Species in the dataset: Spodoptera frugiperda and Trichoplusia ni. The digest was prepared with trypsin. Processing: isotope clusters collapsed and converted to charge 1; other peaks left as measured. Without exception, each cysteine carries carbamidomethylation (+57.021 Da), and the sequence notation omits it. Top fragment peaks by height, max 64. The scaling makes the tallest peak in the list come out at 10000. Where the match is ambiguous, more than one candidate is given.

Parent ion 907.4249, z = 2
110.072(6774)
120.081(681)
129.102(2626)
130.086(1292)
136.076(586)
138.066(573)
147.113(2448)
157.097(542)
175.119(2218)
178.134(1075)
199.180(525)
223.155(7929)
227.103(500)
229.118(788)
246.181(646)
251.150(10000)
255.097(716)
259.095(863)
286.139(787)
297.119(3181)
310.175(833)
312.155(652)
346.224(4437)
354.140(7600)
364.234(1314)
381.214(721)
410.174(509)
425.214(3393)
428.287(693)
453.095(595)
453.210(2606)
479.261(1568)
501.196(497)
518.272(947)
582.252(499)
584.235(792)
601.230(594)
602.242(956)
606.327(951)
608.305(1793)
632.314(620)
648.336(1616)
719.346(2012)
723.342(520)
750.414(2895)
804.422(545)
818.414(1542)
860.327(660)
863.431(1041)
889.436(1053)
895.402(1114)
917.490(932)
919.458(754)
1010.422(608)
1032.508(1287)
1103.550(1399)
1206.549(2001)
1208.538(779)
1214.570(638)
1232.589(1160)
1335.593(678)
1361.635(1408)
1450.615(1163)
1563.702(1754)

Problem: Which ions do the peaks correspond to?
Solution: b2 (251.15) | a2 (223.16) | immonium H (110.07) | b3-H2O (346.22) | y1-H2O (129.10) | y1 (147.11) | y10 (1206.55) | b5 (608.31) | y13 (1563.70) | b4 (479.26) | b3 (364.23) | y1-NH3 (130.09) | y12 (1450.62) | y7 (895.40) | y5 (606.33) | int. ID (229.12) | b8 (919.46) | y11 (1335.59) | int. PVD (312.16) | y2 (246.18) | y8 (1010.42) | int. PVDCE (601.23) | b7 (804.42) | int. EP (227.10)

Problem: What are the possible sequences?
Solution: HLIDEPVDCEMQTVK, probability 0.99

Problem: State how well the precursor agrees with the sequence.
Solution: Since the calculated m/z is 907.4266, the error works out to -1.9 ppm.

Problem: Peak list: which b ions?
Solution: b2, b3, b4, b5, b7 and b8.